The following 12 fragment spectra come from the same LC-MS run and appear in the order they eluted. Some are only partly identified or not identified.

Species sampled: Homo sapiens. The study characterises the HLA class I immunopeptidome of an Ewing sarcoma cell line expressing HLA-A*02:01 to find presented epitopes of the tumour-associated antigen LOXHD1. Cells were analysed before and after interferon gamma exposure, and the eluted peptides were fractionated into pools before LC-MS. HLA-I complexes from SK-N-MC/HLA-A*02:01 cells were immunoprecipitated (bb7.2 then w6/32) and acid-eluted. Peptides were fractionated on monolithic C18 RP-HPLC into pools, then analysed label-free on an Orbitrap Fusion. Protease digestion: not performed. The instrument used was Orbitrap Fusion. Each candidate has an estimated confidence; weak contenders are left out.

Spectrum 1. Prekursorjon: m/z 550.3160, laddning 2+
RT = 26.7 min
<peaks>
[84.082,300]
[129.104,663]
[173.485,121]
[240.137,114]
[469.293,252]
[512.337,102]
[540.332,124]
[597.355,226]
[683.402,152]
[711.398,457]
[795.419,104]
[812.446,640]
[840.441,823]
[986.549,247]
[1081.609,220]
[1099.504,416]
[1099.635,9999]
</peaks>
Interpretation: RLAQAGNEKL
Assignment confidence: leaning
Other contenders: LARQGANEIK (doubtful)
Different peptides fit this precursor.
Precursor neutral mass: 1098.617 Da
Marked peaks (first sequence):
84.08  K-NH3 immonium
469.29  b4
512.34  a5
540.33  b5
597.36  b6
683.40  a7
711.40  b7
812.45  a8
840.44  b8
1099.64  p

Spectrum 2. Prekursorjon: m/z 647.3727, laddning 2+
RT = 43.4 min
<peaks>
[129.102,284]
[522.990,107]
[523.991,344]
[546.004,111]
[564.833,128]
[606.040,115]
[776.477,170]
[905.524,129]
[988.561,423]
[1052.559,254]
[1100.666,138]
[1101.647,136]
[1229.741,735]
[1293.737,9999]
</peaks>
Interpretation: KIM[Oxidation]EKIRNVF
Assignment confidence: fairly confident
Molecular formula: C58H100N16O15S | Mass error: +2.6 ppm | Precursor neutral mass: 1292.731 Da | Order not shown by the fragments: K1-I2, K5-V9
Marked peaks:
564.83  b9++
776.48  y6
905.52  y7
988.56  y8-CH4SO
1052.56  y8
1101.65  y9-CH4SO
1293.74  p

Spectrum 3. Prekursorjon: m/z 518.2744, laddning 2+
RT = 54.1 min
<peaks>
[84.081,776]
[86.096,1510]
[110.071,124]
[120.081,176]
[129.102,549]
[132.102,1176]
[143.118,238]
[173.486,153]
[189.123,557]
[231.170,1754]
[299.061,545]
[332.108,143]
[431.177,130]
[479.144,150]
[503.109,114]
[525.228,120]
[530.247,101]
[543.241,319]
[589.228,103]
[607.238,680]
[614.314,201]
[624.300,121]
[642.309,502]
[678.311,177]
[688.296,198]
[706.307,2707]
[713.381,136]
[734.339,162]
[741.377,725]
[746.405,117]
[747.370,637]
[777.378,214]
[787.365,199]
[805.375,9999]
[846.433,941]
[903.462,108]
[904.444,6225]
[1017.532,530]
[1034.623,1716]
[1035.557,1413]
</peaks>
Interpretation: KM[Oxidation]DTDVVVL
Assignment confidence: confident
Molecular formula: C44H78N10O16S | Mass error: +2.4 ppm | Protein's organism: Homo sapiens | Precursor neutral mass: 1034.534 Da | Order not shown by the fragments: K1-D5
Marked peaks:
84.08  K-NH3 immonium
86.10  L/I immonium
132.10  y1
231.17  y2
332.11  int. DTD
431.18  int. DTDV
479.14  int. M[Oxidation]DTD
543.24  b5-CH4SO
589.23  b5-H2O
607.24  b5
642.31  b6-CH4SO
678.31  a6
688.30  b6-H2O
706.31  b6
741.38  b7-CH4SO
777.38  a7
787.37  b7-H2O
805.38  b7
904.44  b8

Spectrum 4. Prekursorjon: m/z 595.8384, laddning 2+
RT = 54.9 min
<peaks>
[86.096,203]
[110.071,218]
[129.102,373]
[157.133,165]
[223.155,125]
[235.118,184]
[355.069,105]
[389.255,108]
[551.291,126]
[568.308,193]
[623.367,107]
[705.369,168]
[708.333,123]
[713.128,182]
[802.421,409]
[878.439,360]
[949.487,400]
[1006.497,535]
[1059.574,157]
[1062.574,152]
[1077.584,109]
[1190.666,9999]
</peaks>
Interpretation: KLFPHHIGEL
Assignment confidence: fairly confident
Molecular formula: C57H87N15O13 | Mass error: +1.2 ppm | Protein's organism: Homo sapiens | Precursor neutral mass: 1189.662 Da | Order not shown by the fragments: H6-E9
Marked peaks:
86.10  L/I immonium
110.07  H immonium
389.26  b3
568.31  y5
623.37  b5
705.37  y6
802.42  y7
949.49  y8
1059.57  b9
1062.57  y9
1190.67  p

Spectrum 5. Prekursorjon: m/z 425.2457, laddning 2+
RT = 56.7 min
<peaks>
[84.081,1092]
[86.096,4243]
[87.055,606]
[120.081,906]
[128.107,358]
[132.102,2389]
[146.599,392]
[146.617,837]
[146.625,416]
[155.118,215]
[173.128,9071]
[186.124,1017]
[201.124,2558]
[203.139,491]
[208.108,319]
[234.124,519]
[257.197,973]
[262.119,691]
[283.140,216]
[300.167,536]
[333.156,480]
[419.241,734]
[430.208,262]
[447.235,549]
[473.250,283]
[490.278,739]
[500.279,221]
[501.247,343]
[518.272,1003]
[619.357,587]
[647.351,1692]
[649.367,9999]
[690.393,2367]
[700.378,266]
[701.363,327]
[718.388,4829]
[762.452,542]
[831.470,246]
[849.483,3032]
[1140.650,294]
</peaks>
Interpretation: SLGKNFAL
Assignment confidence: confident
Molecular formula: C39H64N10O11 | Mass error: +1.5 ppm | Protein's organism: Homo sapiens | Precursor neutral mass: 848.477 Da | Order not shown by the fragments: G3-N5
Marked peaks:
84.08  K-NH3 immonium
86.10  L/I immonium
87.06  N immonium
120.08  F immonium
132.10  y1
173.13  a2
186.12  int. GK
201.12  b2
203.14  y2
234.12  int. NF-CO
262.12  int. NF
300.17  int. GKN
333.16  int. NFA
447.24  int. GKNF
500.28  b5
619.36  a6
647.35  b6
649.37  y6
690.39  a7
700.38  b7-H2O
701.36  b7-NH3
718.39  b7
762.45  y7
849.48  p

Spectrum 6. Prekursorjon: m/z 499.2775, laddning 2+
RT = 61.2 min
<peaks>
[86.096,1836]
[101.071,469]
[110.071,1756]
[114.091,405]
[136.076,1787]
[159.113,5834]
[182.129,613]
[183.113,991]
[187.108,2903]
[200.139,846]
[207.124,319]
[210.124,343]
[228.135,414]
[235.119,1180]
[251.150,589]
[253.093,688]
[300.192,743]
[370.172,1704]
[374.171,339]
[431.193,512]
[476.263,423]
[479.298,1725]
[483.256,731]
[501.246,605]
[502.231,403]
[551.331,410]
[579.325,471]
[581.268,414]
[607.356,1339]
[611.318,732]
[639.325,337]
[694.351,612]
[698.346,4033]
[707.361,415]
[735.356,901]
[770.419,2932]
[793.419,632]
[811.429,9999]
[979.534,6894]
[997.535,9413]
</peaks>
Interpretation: QVYGAPHLL
Assignment confidence: fairly confident
Molecular formula: C47H72N12O12 | Mass error: +1.2 ppm | Precursor neutral mass: 996.540 Da | Order not shown by the fragments: Q1-V2, G4-A5, P6-L9
Marked peaks:
86.10  L/I immonium
101.07  a1
110.07  H immonium
114.09  y1-H2O
136.08  Y immonium
200.14  a2
210.12  b2-H2O
228.14  b2
374.17  b3-NH3
431.19  b4-NH3
479.30  y4
501.25  b5-H2O
502.23  b5-NH3
607.36  y6
735.36  b7-H2O
770.42  y7

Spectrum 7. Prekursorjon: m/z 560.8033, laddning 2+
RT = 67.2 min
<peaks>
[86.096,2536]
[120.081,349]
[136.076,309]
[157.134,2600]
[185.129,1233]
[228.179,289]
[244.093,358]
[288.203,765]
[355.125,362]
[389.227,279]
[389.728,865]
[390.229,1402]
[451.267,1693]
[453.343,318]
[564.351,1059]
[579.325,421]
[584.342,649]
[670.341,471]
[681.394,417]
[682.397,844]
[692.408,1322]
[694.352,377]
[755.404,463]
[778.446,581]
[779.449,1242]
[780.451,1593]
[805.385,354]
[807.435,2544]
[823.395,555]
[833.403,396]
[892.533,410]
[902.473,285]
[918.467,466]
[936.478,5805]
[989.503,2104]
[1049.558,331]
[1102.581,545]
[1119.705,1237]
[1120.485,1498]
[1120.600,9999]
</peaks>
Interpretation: ALEDQIYRI
Assignment confidence: confident
Molecular formula: C50H81N13O16 | Mass error: -0.3 ppm | Protein's organism: Homo sapiens | Precursor neutral mass: 1119.592 Da | Order not shown by the fragments: none
Marked peaks:
86.10  L/I immonium
136.08  Y immonium
157.13  a2
185.13  b2
244.09  int. DQ
288.20  y2
451.27  y3
564.35  y4
670.34  b6
692.41  y5
807.44  y6
833.40  b7
918.47  y7-H2O
936.48  y7
989.50  b8
1049.56  y8
1120.60  p

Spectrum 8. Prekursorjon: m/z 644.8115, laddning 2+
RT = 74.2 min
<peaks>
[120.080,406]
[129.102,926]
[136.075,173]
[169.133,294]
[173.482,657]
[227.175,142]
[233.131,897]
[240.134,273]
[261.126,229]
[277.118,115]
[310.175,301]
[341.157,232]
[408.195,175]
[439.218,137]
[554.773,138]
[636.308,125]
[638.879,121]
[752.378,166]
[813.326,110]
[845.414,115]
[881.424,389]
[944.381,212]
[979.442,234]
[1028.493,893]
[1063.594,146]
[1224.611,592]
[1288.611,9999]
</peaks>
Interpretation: M[Oxidation]LFEEALEKY
Assignment confidence: confident
Molecular formula: C59H89N11O19S | Mass error: +2.1 ppm | Protein's organism: Homo sapiens | Precursor neutral mass: 1287.608 Da | Order not shown by the fragments: M1-L2, E5-L7, K9-Y10
Marked peaks:
120.08  F immonium
136.08  Y immonium
233.13  a2
261.13  b2
310.18  y2
408.20  b3
439.22  y3
752.38  y6
881.42  y7
979.44  b8
1028.49  y8
1288.61  p

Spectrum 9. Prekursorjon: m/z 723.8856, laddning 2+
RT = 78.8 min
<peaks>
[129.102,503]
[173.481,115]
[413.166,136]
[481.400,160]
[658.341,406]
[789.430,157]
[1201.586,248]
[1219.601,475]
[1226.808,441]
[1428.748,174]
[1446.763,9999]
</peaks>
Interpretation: KVWDLFPEADKV
Assignment confidence: fairly confident
Molecular formula: C69H103N15O19 | Mass error: +0.8 ppm | Precursor neutral mass: 1445.757 Da | Order not shown by the fragments: K1-V2, W3-F6, P7-D10, K11-V12
Marked peaks:
658.34  y6
789.43  b6
1201.59  b10
1219.60  y10
1446.76  p

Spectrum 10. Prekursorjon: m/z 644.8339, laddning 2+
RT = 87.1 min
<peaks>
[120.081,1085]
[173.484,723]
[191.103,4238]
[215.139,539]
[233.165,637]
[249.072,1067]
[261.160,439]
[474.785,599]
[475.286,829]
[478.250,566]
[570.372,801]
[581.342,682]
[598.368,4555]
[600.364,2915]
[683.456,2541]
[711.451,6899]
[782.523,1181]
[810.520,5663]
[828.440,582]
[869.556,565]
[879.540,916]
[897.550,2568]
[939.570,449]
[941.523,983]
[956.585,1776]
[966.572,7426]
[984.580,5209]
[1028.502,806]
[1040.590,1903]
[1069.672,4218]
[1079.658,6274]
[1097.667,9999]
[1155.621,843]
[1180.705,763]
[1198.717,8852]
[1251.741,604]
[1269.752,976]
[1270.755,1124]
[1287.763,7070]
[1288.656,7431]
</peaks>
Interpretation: FLFPHSVLVDD
Assignment confidence: fairly confident
Molecular formula: C62H89N13O17 | Mass error: +2.6 ppm | Protein's organism: Homo sapiens | Precursor neutral mass: 1287.653 Da | Order not shown by the fragments: F1-L2, F3-V7
Marked peaks:
120.08  F immonium
233.17  a2
249.07  y2
261.16  b2
828.44  b7
941.52  b8
1028.50  y9
1040.59  b9
1155.62  b10
1288.66  p
Another precursor seems to contribute: RLISQIVSSITA (2+, m/z 644.39): y2 191.10, y5 478.25, b5 598.37, b6 711.45, b7 810.52, b8 897.55, b9 984.58, b10 1097.67, b11 1198.72

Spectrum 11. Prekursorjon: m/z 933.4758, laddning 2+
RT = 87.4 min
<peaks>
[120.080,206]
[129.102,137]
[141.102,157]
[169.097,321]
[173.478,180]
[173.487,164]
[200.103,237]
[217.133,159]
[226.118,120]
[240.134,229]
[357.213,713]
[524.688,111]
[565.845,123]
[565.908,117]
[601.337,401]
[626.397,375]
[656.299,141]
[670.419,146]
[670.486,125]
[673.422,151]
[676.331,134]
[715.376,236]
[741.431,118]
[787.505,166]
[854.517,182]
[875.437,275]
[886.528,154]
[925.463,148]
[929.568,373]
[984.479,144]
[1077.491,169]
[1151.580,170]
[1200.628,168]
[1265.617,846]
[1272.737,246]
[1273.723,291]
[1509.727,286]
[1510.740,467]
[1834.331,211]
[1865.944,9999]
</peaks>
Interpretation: AQAEYIEKFANPFPAAV
Assignment confidence: fairly confident
Molecular formula: C88H128N20O25 | Mass error: +0.6 ppm | Protein's organism: Homo sapiens | Precursor neutral mass: 1864.937 Da | Order not shown by the fragments: A1-Q2, A3-I6, E7-A10, P12-F13, P14-V17
Marked peaks:
120.08  F immonium
200.10  b2
357.21  y4
601.34  y6
676.33  b6
715.38  y7
1151.58  b10
1265.62  b11
1509.73  b13
1510.74  b13 isotope
1865.94  p

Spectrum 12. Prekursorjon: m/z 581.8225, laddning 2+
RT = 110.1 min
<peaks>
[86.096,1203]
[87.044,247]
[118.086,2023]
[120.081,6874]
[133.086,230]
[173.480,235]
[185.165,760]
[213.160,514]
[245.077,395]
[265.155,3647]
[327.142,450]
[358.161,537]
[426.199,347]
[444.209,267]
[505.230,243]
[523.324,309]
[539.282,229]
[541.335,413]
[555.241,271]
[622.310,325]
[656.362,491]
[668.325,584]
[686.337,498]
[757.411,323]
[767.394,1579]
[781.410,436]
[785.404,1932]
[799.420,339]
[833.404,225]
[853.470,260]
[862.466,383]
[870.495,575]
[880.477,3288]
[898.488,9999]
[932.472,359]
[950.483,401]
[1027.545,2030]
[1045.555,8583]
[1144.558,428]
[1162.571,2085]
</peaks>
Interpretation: VLGTGLDELFV
Assignment confidence: confident
Molecular formula: C54H87N11O17 | Mass error: +2.0 ppm | Protein's organism: Homo sapiens | Precursor neutral mass: 1161.630 Da | Order not shown by the fragments: V1-L2, G3-L6
Marked peaks:
86.10  L/I immonium
118.09  y1
120.08  F immonium
185.17  a2
213.16  b2
245.08  int. DE
265.16  y2
358.16  int. LDE
505.23  int. DELF
523.32  b6-H2O
541.34  b6
622.31  y5
656.36  b7
757.41  a8
767.39  b8-H2O
785.40  b8
870.50  a9
880.48  b9-H2O
898.49  b9
932.47  y9-H2O
950.48  y9
1027.55  b10-H2O
1045.56  b10